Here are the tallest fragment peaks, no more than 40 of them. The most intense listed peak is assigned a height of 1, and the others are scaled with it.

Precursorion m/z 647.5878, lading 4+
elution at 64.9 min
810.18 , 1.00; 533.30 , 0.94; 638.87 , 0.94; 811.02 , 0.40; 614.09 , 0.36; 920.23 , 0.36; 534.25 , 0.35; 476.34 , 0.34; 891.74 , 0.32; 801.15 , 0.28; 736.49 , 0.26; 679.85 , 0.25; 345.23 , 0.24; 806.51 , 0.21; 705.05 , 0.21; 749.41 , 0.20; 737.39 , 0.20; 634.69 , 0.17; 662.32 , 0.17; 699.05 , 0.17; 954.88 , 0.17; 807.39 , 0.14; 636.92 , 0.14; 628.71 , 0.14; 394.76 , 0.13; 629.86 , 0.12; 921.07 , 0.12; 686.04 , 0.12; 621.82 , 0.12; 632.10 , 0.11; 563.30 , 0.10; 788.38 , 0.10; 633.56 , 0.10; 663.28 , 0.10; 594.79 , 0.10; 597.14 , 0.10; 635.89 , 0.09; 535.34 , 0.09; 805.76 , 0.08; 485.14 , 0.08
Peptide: ENKLDSAYIRPLAFYGSEGMGLR
Certainty: near certain, 99%
Elemental formula: C115H179N31O35S; Theoretical neutral mass: 2586.2901 Da; Share of listed intensity explained: 58%; Cleavages seen: 8 of 22; Neutral mass: 2586.322 Da; Order not shown by the fragments: E1-A13, G21-R23
Fragment assignments: y_3 (345.23) | y_4 (476.34) | y_5 (533.30) | y_5 iso1 (534.25) | b_16^3+ (614.09) | y_6 (662.32) | b_18^3+ (686.04) | b_19^3+ (705.05) | b_13^2+ (736.49) | y_7 (749.41) | y_8-H2O (788.38) | b_14-H2O^2+ (801.15) | y_8 (806.51) | y_8 iso1 (807.39) | b_14^2+ (810.18) | b_15^2+ (891.74) | b_16^2+ (920.23)

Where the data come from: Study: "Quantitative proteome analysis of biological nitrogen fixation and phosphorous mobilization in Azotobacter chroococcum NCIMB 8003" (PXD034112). The sample: organism: Azotobacter chroococcum; strain: NCIMB 8003; material: cells. Proteolytic enzyme: trypsin. The fragmentation method was CID, and the measurements were made on Orbitrap Fusion. Expect fragment mass errors of up to 0.5 m/z.